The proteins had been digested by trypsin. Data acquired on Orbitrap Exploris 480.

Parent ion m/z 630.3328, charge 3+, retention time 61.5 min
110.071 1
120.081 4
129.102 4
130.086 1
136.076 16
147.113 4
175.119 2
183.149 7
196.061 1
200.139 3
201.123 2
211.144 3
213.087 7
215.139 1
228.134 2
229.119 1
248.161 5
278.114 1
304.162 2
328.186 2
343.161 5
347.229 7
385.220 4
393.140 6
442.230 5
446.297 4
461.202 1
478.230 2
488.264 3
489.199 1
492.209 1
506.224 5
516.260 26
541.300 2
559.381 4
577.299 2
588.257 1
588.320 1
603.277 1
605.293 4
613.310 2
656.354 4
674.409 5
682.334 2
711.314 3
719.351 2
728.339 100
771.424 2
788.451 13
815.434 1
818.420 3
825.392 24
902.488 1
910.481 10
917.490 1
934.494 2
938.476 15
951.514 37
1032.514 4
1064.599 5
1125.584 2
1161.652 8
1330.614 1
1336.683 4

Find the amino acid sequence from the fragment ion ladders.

Precursor m/z 630.3328 at 3+ works out to 1887.977 Da neutral mass.

y ladder from the C-terminus, baseline water + proton = 19.018:
y1 147.113: +128.095 = K
y2 248.161: +101.048 = T
y3 347.229: +99.068 = V
y4 446.297: +99.068 = V
y5 559.381: +113.084 = L/I
y6 674.409: +115.028 = D
y7 788.451: +114.042 = N
y8 951.514: +163.063 = Y
y9 1064.599: +113.085 = L/I
y10 1161.652: +97.053 = P
Intact peptide (MH+) less the final y ion: 727.33 = a gap (residues unknown)

The b series is read from the N-terminus and starts from a proton (1.007):
b(n) 385.220: +384.213 = a gap (residues unknown)
b(n) 516.260: +131.040 = M
b(n) 613.310: +97.050 = P
b(n) 728.339: +115.029 = D
b(n) 825.392: +97.053 = P
b(n) 938.476: +113.084 = L/I
b(n) 1330.614: +392.138 = a gap (residues unknown)

So far the sequence reads <gap 384.213>MPDPLYNDLVVTK, with masses in place of the unread parts. Any L could be I.

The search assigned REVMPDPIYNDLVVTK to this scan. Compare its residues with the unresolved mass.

The gap of 384.213 is REV, calculated 384.212.
Calculated mass 1887.976 Da; observed 1887.977 Da.

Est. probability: 99%
Identified fragments:
- y1-18, 129.102
- y1-17, 130.086
- imm Y, 136.076
- y1, 147.113
- PI-28 internal, 183.149
- VT internal, 201.123
- PI internal, 211.144
- PD internal, 213.087
- y4-17^2, 215.139
- EV internal, 229.119
- y2, 248.161
- YN internal, 278.114
- DLV internal, 328.186
- NDL internal, 343.161
- y3, 347.229
- b3, 385.220
- YND internal, 393.140
- NDLV internal, 442.230
- y4, 446.297
- a4, 488.264
- IYND internal, 506.224
- b4, 516.260
- y5, 559.381
- PIYND internal, 603.277
- b5, 613.310
- y6, 674.409
- b6-17, 711.314
- b6, 728.339
- y7-17, 771.424
- y7, 788.451
- b7, 825.392
- a8, 910.481
- y8-17, 934.494
- b8, 938.476
- y8, 951.514
- y9, 1064.599
- y10, 1161.652
- b11, 1330.614